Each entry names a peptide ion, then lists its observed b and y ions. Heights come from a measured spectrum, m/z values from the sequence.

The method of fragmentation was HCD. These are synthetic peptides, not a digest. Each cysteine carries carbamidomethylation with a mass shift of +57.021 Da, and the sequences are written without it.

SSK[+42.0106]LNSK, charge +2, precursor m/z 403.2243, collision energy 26
147.113 250 y1
175.071 330 b2
234.145 230 y2
316.192 330 y5^2
345.177 190 b3
348.188 390 y3
359.708 460 y6^2
458.261 40 b4
461.272 859 y4
631.377 999 y5
718.409 340 y6

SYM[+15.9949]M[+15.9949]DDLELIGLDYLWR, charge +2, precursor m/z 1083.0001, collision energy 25
175.119 50 y1
361.198 160 y2
398.138 30 b3
545.173 30 b4
637.346 120 y4
660.200 40 b5
752.373 220 y5
775.227 30 b6
865.457 90 y6
888.311 40 b7
922.478 999 y7
957.952 150 y15^2
1017.354 130 b8
1035.562 350 y8
1130.438 170 b9
1148.646 280 y9
1243.522 170 b10
1277.689 210 y10
1300.544 30 b11
1390.773 70 y11

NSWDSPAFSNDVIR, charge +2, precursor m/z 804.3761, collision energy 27
175.119 70 y1
202.082 200 b2
288.203 50 y2
387.271 60 y3
388.162 230 b3
502.298 30 y4
503.188 130 b4
509.769 130 y9^2
553.285 100 y10^2
590.221 120 b5
616.341 70 y5
703.373 270 y6
703.839 70 y12^2
747.355 20 y13^2
758.310 20 b7
850.442 190 y7
905.379 20 b8
921.479 110 y8
1018.532 999 y9
1105.564 420 y10
1220.591 410 y11
1406.670 70 y12

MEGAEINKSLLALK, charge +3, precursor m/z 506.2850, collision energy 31
147.113 290 y1
260.197 220 y2
261.090 320 b2
318.112 80 b3
331.234 300 y3
386.768 50 y7^2
389.149 70 b4
443.790 130 y8^2
444.318 250 y4
500.332 210 y9^2
518.192 190 b5
557.402 220 y5
564.853 40 y10^2
600.372 130 y11^2
628.882 200 y12^2
631.276 100 b6
644.434 999 y6
693.404 160 y13^2
772.529 40 y7
886.572 300 y8
999.656 80 y9
1128.699 30 y10

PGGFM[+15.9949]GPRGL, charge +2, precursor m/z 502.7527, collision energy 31
132.102 110 y1
155.081 320 b2
212.103 280 b3
359.171 120 b4
408.695 70 b8^2
442.277 100 y4
499.299 490 y5
506.207 60 b5
646.334 290 y6
793.403 100 y7
850.424 390 y8
907.445 999 y9